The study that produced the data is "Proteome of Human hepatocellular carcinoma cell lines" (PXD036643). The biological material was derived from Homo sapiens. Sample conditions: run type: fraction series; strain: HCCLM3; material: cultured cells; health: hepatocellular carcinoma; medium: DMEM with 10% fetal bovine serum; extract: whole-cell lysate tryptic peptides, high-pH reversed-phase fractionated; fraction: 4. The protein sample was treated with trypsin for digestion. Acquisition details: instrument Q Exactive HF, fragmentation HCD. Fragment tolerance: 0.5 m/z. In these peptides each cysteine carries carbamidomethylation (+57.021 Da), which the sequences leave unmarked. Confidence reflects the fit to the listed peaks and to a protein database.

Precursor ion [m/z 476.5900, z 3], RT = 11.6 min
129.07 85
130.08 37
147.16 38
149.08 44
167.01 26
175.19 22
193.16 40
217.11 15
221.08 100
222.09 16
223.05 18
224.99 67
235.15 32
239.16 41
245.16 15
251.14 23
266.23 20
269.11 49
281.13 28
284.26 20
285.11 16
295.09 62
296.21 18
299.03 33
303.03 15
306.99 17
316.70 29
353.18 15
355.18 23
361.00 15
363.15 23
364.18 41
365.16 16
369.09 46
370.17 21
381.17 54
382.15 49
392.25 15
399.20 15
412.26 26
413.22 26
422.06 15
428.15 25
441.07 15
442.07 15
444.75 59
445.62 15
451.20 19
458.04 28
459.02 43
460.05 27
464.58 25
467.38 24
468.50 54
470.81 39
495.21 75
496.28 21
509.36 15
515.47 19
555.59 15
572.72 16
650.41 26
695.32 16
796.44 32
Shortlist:
#1 HMLLHTGEKPHK 99%
Elemental formula: C63H102N20O16S
Precursor mass error: -1.5 ppm
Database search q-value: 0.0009
Source protein: Zinc finger protein 142 (ZNF142, P52746)
Position in protein: 419-430
Taxon: Homo sapiens
Order not fixed by the main ion series: H1-M2, G7-E8
Fragment matches: 129.07 (y1-H2O) | 147.16 (y1) | 266.23 (y2-H2O or y7^3) | 269.11 (b2) | 284.26 (y2) | 316.70 (b5^2) | 363.15 (y3-H2O) | 364.18 (b3-H2O or y3-NH3) | 381.17 (y3) | 399.20 (y7^2) | 451.20 (b8-H2O^2) | 467.38 (y8^2) | 470.81 (precursor-H2O^3) | 495.21 (b4) | 496.28 (b4 M+1) | 509.36 (y4) | 572.72 (b10^2) | 695.32 (y6) | 796.44 (y7)